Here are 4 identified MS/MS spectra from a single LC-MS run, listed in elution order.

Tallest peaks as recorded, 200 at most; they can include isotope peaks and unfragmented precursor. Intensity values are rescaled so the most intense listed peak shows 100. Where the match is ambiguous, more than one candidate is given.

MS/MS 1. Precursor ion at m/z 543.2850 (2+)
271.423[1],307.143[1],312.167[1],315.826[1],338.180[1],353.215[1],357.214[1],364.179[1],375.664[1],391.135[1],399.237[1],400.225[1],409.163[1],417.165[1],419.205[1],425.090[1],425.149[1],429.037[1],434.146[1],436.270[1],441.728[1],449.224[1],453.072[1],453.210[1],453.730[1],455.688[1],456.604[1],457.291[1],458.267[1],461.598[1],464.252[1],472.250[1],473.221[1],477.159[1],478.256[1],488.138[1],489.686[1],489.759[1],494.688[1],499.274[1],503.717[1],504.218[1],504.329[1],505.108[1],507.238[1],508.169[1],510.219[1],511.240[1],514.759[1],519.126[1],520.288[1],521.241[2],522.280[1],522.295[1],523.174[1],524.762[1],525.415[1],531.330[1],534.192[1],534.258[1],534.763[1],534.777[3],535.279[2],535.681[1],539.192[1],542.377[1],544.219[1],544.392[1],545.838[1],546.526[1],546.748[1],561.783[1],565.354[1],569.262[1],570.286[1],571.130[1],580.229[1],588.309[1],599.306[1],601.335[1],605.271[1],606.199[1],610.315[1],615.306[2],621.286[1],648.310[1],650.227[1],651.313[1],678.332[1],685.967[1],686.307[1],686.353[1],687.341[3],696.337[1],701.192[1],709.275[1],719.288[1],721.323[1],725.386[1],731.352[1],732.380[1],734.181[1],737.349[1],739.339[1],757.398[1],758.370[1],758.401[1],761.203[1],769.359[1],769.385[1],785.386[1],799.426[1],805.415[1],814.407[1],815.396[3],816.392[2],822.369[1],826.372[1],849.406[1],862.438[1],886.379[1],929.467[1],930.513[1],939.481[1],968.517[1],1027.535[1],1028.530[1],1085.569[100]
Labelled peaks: 400.225 = y4, 687.341 = y7, 929.467 = y9, 399.237 = b3, 615.306 = b5, 686.353 = b6, 757.398 = b7, 814.407 = b8, 312.167 = y3-NH3, 534.777 = p-NH3++, 1085.569 = p, 535.279 = p-NH3++ iso1
Rank 1: RIESEAAGPR
How sure: 90%
Modifications: none | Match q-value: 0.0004

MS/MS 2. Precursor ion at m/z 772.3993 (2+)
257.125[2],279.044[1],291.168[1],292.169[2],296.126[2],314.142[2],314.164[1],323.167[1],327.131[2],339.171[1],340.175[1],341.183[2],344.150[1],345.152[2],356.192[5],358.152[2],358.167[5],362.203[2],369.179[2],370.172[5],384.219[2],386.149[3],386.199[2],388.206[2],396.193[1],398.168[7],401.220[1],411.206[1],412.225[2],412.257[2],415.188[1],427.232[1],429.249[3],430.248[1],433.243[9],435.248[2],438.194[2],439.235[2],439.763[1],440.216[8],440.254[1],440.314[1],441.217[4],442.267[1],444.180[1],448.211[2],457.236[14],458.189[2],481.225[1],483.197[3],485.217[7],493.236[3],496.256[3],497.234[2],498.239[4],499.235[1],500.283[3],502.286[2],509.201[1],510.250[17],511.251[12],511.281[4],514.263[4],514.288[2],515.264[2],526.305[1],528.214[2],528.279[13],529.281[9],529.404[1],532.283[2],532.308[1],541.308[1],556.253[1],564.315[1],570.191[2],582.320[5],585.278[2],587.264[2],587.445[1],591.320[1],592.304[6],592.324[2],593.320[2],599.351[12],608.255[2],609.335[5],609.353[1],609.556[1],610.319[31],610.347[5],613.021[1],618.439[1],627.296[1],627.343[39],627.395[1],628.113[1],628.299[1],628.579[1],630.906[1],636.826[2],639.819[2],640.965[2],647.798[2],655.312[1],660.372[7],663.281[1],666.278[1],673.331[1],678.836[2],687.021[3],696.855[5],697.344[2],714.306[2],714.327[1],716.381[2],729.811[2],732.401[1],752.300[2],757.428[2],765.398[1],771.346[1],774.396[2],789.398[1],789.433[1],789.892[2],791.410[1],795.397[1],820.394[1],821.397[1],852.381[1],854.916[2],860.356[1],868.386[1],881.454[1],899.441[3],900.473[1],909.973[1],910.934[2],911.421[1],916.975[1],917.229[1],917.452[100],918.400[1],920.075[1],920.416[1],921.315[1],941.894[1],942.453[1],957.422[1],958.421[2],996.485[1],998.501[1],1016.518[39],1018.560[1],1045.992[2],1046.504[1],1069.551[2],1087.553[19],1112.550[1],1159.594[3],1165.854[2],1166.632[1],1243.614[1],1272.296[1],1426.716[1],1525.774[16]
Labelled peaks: 291.168 = y3, 362.203 = y4, 433.243 = y5, 532.308 = y6, 660.372 = y8, 820.394 = y9, 917.452 = y10, 1016.518 = y11, 1087.553 = y12, 636.826 = y14++, 386.199 = b4, 457.236 = b5, 528.279 = b6, 627.343 = b7, 514.288 = y6-H2O, 899.441 = y10-H2O, 998.501 = y11-H2O, 1069.551 = y12-H2O, 678.836 = y15-NH3++, 369.179 = b4-NH3, 439.235 = b5-H2O, 440.216 = b5-NH3, 609.335 = b7-H2O, 610.319 = b7-NH3, 500.283 = a6, 599.351 = a7, 257.125 = NAA internal, 356.192 = NAAV internal, 386.149 = PC(cam)GA internal, 485.217 = PC(cam)GAV internal, 556.253 = PC(cam)GAVA internal, 441.217 = b5-NH3 iso1, 529.281 = b6 iso1
Rank 1: GLTNAAVPC(cam)GAVAASGK
How sure: 99%
Modifications: carbamidomethylation on C9 | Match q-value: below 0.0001

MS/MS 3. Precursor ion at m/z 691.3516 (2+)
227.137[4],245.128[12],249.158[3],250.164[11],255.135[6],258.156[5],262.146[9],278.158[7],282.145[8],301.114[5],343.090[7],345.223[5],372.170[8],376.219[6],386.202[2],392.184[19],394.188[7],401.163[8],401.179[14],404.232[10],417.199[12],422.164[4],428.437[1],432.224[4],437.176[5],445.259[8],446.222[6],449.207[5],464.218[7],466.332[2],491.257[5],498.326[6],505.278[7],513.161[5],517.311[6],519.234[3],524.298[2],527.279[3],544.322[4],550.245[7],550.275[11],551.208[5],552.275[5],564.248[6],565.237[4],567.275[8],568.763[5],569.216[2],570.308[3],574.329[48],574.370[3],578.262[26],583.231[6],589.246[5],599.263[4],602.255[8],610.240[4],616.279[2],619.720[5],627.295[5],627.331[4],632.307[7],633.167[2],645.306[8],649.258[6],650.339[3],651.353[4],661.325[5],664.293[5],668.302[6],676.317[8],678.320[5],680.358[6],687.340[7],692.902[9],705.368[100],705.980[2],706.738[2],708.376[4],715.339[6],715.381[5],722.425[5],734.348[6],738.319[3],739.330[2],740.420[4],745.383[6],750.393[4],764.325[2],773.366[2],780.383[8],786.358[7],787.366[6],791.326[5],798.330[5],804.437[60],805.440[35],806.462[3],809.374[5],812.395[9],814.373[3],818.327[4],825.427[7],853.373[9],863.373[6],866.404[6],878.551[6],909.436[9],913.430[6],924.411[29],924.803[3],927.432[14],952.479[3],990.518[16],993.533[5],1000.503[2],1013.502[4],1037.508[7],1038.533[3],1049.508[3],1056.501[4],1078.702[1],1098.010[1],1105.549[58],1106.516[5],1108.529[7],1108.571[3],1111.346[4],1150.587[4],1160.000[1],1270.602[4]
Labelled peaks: 262.146 = y2, 404.232 = y4, 517.311 = y5, 574.329 = y6, 705.368 = y7, 804.437 = y8, 990.518 = y9, 1105.549 = y10, 392.184 = b3, 578.262 = b4, 1049.508 = b9, 245.128 = y2-NH3, 249.158 = a2, 401.179 = DWV internal, 564.248 = YDWV internal, 805.440 = y8 iso1
Rank 1: LYDWVMGLAASR
How sure: 99%
Modifications: none | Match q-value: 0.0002

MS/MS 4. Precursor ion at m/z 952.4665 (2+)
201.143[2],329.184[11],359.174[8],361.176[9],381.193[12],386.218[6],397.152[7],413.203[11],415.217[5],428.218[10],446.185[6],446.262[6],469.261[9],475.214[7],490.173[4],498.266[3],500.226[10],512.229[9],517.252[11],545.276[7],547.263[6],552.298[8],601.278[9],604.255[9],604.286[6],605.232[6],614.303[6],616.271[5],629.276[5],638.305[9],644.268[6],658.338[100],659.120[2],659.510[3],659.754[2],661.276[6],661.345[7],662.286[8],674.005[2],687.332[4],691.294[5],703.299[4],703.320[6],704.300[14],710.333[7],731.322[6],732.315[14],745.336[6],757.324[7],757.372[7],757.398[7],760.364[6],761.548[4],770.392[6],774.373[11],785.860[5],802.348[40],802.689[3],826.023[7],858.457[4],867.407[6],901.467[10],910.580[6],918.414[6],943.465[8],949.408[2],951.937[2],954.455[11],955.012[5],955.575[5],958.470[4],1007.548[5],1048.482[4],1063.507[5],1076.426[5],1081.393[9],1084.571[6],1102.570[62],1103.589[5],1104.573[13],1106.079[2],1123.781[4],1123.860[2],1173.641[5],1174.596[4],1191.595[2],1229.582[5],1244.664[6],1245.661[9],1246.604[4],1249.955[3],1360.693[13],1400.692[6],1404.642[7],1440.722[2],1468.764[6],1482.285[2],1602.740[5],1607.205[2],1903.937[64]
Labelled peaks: 446.262 = y4, 658.338 = y6, 757.398 = y7, 858.457 = y8, 1102.570 = y10, 1244.664 = y12, 867.407 = y16++, 359.174 = b4, 731.322 = b7, 802.348 = b8, 1246.604 = b12, 1084.571 = y10-H2O, 614.303 = y12-NH3++, 703.320 = a7, 943.465 = p-H2O++, 413.203 = TVPD internal, 446.185 = AMGW internal, 490.173 = MGWD internal
Rank 1: VAMGWDAAPFTVPDDIAK
How sure: 99%
Modifications: none | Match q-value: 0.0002

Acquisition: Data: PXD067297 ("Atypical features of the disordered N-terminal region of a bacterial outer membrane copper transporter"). Sample origin: Caulobacter vibrioides NA1000. The sample: strain: NA1000; medium: PYE. Protein digestion was performed with trypsin. Instrument of acquisition: timsTOF Pro.